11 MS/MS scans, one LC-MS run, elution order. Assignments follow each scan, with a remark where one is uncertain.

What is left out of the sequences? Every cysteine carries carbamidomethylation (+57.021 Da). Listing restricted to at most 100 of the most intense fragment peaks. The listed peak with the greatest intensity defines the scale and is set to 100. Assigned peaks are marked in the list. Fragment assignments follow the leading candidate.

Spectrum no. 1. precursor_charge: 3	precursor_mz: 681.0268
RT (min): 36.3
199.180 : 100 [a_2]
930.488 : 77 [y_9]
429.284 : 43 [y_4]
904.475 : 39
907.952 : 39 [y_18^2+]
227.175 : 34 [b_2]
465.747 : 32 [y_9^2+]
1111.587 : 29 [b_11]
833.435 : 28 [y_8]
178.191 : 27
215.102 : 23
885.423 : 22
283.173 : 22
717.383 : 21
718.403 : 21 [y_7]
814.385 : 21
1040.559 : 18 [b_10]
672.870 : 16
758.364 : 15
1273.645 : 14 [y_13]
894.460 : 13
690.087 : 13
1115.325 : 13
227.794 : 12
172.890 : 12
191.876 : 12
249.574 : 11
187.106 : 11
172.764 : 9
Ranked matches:
1) LIAYGHLTGNAPDSTTPGKK (prob. 0.90)
Mass error: -2.7 ppm
Bonds covered: 7 of 19
Protein match: Brefeldin A-inhibited guanine nucleotide-exchange protein 1 (ARFGEF1, Q9Y6D6)
Order not fixed by the main ion series: A3-L7, T8-N10, S14-T16, P17-K20

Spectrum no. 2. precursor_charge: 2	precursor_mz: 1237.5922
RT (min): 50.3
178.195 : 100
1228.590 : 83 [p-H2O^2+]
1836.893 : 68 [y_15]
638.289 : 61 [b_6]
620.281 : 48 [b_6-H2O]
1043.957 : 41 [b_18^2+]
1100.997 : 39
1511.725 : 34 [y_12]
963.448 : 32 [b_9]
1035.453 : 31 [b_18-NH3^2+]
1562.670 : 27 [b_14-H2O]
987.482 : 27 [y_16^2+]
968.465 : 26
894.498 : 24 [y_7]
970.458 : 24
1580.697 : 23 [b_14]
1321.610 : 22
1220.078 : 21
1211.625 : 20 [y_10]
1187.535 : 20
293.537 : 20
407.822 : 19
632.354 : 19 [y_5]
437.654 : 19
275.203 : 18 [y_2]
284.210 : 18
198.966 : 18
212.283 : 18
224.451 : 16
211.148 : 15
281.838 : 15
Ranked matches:
1) ENGVTHPIDYHTTDYVDEIKK (prob. 0.90)
Mass error: -2.5 ppm
Bonds covered: 8 of 20
Protein match: Synaptic vesicle membrane protein VAT-1 homolog (VAT1, Q99536)
Order not fixed by the main ion series: E1-T5, P7-D9, Y10-H11, T12-D14, Y15-V16, D17-E18

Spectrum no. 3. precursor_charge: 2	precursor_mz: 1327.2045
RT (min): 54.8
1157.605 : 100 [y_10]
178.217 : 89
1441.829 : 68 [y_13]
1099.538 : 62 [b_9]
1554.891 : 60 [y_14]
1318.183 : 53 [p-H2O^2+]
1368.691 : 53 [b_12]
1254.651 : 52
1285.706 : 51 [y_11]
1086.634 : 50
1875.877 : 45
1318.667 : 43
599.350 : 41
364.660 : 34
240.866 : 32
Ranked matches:
1) VKETTYYDVLGVKPNATQEELKK (prob. 0.60)

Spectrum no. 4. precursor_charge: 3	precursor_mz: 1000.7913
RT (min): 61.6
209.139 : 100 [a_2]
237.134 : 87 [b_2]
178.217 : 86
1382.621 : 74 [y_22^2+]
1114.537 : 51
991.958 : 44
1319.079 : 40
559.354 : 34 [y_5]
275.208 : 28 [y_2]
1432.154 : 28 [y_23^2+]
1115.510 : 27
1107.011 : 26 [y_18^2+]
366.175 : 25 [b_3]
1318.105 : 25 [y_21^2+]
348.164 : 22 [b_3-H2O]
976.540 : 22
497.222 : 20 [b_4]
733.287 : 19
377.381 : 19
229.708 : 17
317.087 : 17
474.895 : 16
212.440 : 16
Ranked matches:
1) HVEMYQWVETEESREYTEDGQVKK (prob. 0.90)
Mass error: -2.9 ppm
Bonds covered: 7 of 23
Protein match: Transmembrane protein 43 (TMEM43, Q9BTV4)
Order not fixed by the main ion series: Y5-Q6, W7-D19, G20-V22

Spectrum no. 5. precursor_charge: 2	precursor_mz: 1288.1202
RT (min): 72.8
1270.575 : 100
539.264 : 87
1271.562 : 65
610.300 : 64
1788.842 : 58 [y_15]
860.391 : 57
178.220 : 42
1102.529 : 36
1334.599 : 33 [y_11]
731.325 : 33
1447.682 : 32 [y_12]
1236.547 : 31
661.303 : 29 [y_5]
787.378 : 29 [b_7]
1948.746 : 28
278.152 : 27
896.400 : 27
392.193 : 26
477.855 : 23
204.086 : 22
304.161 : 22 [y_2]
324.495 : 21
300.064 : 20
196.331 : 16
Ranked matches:
1) VKDTEDVPMILVGNKCDLEDER (prob. 0.60)

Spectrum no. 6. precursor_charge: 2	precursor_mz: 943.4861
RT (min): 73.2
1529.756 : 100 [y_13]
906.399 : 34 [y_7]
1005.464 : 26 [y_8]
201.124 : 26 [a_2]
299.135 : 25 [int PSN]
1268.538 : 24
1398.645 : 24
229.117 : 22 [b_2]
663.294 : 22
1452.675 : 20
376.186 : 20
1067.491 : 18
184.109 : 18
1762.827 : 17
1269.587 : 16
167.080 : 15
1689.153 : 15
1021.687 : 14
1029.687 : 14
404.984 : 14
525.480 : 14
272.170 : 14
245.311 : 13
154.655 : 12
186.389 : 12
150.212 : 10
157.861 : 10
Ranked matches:
1) DLKPSNLLVNENCELK (prob. 0.90)
Mass error: -2.0 ppm
Bonds covered: 4 of 15
Protein match: Mitogen-activated protein kinase 7 (MAPK7, Q13164)
Order not fixed by the main ion series: D1-L2, P4-L8, N10-K16

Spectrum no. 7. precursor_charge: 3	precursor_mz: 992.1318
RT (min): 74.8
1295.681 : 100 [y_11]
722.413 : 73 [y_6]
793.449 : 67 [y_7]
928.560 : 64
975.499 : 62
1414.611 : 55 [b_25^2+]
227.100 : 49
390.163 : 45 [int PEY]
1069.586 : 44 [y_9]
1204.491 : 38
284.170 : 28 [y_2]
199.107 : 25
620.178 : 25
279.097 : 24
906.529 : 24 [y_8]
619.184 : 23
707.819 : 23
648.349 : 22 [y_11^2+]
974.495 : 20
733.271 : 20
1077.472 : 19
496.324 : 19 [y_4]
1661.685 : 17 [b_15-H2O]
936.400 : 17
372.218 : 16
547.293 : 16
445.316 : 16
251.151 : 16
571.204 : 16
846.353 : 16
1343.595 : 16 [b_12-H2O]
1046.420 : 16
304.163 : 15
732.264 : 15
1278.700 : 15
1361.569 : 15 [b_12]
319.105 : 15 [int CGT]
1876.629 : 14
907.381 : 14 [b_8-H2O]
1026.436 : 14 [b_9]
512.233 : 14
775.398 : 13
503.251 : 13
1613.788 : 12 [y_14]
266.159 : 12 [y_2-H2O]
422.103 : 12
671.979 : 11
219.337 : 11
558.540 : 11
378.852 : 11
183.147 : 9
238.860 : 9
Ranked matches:
1) ENIEHNSTTSTFCGTPEYLAPEVLHK (prob. 0.90)
Mass error: -2.6 ppm
Bonds covered: 10 of 25
Protein match: Serine/threonine-protein kinase Sgk1 (SGK1, O00141)
Order not fixed by the main ion series: E1-T9, S10-F12, C13-T15, P16-E17, P21-E22, V23-L24

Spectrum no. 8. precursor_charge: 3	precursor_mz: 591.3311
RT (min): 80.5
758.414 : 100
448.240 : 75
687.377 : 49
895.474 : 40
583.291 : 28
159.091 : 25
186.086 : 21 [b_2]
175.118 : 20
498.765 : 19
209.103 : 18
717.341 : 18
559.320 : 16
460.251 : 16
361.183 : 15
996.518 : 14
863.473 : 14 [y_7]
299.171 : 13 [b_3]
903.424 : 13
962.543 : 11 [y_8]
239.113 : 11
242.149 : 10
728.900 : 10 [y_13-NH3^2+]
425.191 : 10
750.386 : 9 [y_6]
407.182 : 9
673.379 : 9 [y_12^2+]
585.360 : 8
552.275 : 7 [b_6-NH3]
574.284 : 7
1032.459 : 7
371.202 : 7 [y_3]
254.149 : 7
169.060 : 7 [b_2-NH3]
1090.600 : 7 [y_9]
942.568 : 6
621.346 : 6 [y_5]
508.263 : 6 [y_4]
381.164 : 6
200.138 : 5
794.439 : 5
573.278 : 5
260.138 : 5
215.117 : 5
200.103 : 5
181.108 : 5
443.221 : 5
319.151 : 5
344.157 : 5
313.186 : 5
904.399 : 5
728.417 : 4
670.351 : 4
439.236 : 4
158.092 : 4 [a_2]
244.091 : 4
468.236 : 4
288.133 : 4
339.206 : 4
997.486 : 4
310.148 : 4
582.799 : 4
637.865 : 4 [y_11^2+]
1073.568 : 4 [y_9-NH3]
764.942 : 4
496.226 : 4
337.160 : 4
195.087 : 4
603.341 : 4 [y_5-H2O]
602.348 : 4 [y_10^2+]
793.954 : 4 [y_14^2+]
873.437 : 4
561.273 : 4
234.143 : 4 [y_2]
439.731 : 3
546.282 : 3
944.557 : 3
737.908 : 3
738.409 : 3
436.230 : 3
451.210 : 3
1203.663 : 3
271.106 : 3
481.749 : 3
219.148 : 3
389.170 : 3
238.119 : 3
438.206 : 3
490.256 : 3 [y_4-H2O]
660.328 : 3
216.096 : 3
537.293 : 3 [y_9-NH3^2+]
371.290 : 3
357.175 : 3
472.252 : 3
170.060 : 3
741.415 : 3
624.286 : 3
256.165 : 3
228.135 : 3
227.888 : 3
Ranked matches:
1) ANLQAALQVLELHHSK (prob. 0.99)
Mass error: -1.5 ppm
Bonds covered: 13 of 15
Protein match: Vam6/Vps39-like protein (VPS39, Q96JC1)
Order not fixed by the main ion series: A1-N2, S15-K16

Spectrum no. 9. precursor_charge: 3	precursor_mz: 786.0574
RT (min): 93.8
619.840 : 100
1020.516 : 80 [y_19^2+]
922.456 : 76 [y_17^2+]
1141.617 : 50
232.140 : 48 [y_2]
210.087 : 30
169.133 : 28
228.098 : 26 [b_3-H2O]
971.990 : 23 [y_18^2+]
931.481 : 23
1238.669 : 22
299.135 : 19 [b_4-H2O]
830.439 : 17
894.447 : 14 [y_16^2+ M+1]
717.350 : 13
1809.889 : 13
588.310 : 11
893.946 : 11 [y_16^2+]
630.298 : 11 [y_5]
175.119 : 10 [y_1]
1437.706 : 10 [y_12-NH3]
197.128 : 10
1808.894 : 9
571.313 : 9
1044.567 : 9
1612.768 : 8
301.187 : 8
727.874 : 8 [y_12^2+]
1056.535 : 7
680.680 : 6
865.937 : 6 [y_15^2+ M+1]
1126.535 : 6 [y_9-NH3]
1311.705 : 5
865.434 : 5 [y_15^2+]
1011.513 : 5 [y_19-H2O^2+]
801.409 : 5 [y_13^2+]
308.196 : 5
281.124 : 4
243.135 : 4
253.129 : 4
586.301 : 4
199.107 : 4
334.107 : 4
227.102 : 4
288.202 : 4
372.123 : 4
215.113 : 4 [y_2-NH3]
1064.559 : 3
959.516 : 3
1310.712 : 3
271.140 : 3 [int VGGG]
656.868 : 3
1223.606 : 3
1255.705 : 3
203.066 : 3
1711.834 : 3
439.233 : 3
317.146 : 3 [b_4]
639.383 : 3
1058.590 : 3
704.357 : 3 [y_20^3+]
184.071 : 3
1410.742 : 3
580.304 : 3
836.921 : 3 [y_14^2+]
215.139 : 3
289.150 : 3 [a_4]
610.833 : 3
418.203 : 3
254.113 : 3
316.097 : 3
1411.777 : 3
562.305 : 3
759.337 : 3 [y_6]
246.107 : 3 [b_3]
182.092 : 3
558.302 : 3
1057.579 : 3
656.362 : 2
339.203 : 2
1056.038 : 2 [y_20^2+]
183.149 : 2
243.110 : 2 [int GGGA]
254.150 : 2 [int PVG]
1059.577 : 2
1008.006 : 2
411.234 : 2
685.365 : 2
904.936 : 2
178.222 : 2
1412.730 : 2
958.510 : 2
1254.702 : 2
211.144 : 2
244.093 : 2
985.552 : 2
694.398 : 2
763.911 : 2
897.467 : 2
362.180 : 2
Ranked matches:
1) GSTAPVGGGAFPTIVEREPWDGR (prob. 0.99)
Mass error: -4.4 ppm
Bonds covered: 13 of 22
Protein match: Protein disulfide-isomerase A6 (PDIA6, Q15084)
Order not fixed by the main ion series: G1-T3, P12-R17, P19-D21

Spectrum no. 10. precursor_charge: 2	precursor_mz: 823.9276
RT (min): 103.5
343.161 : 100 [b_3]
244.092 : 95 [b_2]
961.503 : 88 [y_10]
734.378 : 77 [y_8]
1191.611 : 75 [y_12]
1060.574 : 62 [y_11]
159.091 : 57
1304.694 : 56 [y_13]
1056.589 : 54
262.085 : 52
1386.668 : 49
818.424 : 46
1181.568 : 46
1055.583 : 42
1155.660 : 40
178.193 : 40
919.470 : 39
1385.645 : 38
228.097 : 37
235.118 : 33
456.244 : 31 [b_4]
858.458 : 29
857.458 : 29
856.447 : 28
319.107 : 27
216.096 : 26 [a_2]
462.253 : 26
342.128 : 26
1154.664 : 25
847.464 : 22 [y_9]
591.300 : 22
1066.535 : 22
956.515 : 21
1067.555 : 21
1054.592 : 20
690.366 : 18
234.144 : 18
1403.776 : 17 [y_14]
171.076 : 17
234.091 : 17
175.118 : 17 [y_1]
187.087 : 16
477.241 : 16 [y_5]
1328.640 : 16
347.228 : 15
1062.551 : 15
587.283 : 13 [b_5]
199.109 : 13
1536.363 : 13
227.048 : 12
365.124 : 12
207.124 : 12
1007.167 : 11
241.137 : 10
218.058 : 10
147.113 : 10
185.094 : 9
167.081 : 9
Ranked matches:
1) NEVLMVNIGSLSTGGR (prob. 0.99)
Mass error: -3.1 ppm
Bonds covered: 9 of 15
Order not fixed by the main ion series: N1-E2, G9-L11, S12-G15

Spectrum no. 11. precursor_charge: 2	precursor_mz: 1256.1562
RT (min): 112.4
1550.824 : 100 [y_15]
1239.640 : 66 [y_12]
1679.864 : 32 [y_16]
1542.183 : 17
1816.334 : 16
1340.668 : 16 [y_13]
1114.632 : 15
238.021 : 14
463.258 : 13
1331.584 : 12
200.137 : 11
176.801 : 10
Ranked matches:
1) FLETELVEPLTPSGTAPNQAQLR (prob. 0.60)

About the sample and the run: The sample comes from Homo sapiens. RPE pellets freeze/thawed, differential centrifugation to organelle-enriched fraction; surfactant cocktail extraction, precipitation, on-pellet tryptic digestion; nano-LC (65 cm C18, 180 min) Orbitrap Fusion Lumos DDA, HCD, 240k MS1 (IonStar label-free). Experimental condition: material: retinal pigment epithelium, organelle-enriched fraction; clinical group: early AMD (Minnesota Grading System stage 2). Proteins were subjected to digestion with trypsin. The instrument was Orbitrap Fusion Lumos.